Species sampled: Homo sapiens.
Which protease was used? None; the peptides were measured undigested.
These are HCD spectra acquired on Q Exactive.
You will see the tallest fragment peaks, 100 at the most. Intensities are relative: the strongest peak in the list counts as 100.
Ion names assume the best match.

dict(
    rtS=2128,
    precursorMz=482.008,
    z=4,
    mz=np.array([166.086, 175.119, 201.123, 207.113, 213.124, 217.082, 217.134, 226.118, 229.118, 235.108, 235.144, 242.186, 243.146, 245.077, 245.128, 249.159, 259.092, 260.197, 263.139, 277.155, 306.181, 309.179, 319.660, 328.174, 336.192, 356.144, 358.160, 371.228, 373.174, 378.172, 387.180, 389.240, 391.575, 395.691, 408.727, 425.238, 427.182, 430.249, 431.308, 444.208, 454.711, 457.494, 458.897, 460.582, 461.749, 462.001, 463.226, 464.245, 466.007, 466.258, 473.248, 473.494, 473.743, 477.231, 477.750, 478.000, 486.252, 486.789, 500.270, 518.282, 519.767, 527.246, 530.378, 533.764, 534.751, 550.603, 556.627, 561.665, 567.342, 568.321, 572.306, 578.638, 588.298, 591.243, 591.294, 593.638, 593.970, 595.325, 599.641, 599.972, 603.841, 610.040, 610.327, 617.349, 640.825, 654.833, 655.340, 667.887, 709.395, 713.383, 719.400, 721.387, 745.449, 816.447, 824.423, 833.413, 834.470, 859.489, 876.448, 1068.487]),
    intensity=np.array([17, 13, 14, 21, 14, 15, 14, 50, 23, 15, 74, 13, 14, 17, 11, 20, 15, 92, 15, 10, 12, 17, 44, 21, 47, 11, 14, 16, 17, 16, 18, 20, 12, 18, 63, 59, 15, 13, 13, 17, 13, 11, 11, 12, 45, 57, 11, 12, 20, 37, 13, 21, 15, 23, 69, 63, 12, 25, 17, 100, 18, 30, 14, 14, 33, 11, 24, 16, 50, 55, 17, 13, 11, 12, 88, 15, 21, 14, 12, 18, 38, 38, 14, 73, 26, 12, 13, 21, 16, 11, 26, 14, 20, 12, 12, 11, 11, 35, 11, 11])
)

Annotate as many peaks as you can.
260.197,y2 +LK
389.240,y3 +E
518.282,y4 +E
617.349,y5 +V
309.179,y5²⁺
745.449,y6 +K
859.489,y7 +N
430.249,y7²⁺
486.789,y8²⁺ +I
568.321,y9²⁺ +Y
603.841,y10²⁺ +A
667.887,y11²⁺ +K
556.627,y14³⁺ +DAM(ox)
599.641,y15³⁺ +E
373.174,b3 +KED
444.208,b4 +A
591.243,b5 +M(ox)
395.691,b7²⁺ +KA
533.764,b9²⁺ +YI
654.833,b11²⁺ +NK
833.413,b14²⁺ +VEE
593.638,b15³⁺ +L
242.186,y2-H2O
371.228,y3-H2O
500.270,y4-H2O
595.325,y10-NH3²⁺
356.144,b3-NH3
427.182,b4-NH3
527.246,b5-CH4SO
655.340,b6-CH4SO
387.180,b7-NH3²⁺
466.007,parent-CH4SO⁴⁺
477.750,parent-NH3⁴⁺
358.160,internal VEE
486.252,internal KVEE
466.258,parent-CH4SO⁴⁺ iso1
478.000,parent-NH3⁴⁺ iso1
593.970,b15³⁺ iso1
599.972,y15³⁺ iso1

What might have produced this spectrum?
1) KEDAM(ox)KAYINKVEELK [99%]

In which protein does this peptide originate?
Acyl-CoA-binding protein (DBI, P07108), residues 67 to 82.

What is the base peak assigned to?
Assignment for m/z 518.282: y4, i.e. the last 4 residues (EELK), charge 1+.